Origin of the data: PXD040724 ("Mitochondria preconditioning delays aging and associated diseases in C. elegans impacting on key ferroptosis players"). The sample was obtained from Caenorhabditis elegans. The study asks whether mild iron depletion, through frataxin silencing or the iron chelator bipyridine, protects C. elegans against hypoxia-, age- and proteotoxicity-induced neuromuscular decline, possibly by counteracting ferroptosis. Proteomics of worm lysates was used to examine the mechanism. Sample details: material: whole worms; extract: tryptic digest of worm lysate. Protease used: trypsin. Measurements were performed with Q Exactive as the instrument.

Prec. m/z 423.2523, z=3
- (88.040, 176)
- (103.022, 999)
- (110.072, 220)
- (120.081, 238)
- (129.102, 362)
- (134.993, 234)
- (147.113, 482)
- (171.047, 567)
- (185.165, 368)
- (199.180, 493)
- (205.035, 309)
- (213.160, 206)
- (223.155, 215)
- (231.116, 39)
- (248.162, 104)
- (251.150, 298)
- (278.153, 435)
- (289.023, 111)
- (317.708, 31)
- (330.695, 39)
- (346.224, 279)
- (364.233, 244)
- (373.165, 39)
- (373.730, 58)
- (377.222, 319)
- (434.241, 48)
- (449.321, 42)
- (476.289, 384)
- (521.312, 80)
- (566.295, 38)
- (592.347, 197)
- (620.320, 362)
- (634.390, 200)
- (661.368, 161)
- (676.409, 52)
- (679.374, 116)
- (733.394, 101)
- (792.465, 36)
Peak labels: y1 +K = 147.113, y2 +M = 278.153, y3 +V = 377.222, y4 +V = 476.289, y6 +SL = 676.409, b2 +HI = 251.150, b3 +L = 364.233, b5 +LD = 592.347, b6 +S = 679.374, b7 +L = 792.465, y1-H2O = 129.102, b3-H2O = 346.224, b6-H2O = 661.368, a2 = 223.155, immonium D = 88.040, immonium H = 110.072
Candidate peptides: {"HILLDSLVVMK": "almost certain, 99%"}
Bond coverage: 8 of 10
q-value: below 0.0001